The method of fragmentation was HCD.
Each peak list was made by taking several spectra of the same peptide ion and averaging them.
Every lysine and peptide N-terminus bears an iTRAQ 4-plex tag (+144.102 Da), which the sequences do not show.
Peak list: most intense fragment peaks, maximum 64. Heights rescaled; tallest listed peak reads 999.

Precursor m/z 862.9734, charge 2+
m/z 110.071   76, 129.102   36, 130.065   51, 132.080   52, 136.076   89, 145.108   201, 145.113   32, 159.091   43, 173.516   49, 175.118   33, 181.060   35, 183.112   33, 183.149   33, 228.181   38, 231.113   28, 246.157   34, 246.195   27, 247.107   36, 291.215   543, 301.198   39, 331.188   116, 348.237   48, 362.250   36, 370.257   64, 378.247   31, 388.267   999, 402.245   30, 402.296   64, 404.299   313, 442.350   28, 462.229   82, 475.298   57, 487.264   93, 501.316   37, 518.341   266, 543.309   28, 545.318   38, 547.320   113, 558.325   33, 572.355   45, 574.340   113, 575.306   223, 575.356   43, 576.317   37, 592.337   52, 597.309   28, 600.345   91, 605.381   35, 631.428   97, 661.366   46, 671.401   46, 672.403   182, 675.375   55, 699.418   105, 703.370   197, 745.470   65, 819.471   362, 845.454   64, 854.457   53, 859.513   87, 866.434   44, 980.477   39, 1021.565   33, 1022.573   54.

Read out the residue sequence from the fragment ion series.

The precursor's neutral mass is 1723.932 Da, given m/z 862.9734 and charge 2+.

y ladder as read from the C-terminus, with water plus a proton (19.018) as the base:
y1 291.215: +272.197 = K(+144.10)
y2 404.299: +113.084 = L/I
y3 518.341: +114.042 = N
y4 631.428: +113.087 = L/I
y5 745.470: +114.042 = N
y6 859.513: +114.043 = N
y7 1022.573: +163.060 = Y
Between the last y ion and the whole peptide (MH+): 702.37 = a gap of unknown composition

b series from the N-terminal end, starting value H+ (1.007):
b1 331.188: +330.181 = W with the terminal +144.10
b2 462.229: +131.041 = M
b3 575.306: +113.077 = L/I
b4 703.370: +128.064 = Q
b5 866.434: +163.064 = Y
b6 980.477: +114.043 = N

For the matched peptide, WMIQYNNLNLK, the calculated mass is 1723.932 Da. Caveat: nothing in these steps tells L from I.

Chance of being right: 0.99
Labelled peaks:
  136.076 immonium Y
  145.108 intact tag
  159.091 immonium W
  291.215 y1
  331.188 b1
  404.299 y2
  462.229 b2
  501.316 y3-17
  518.341 y3
  547.320 a3
  575.306 b3
  576.317 b3 isotope
  631.428 y4
  675.375 a4
  703.370 b4
  745.470 y5
  854.457 prec-17^2
  859.513 y6
  866.434 b5
  980.477 b6
  1022.573 y7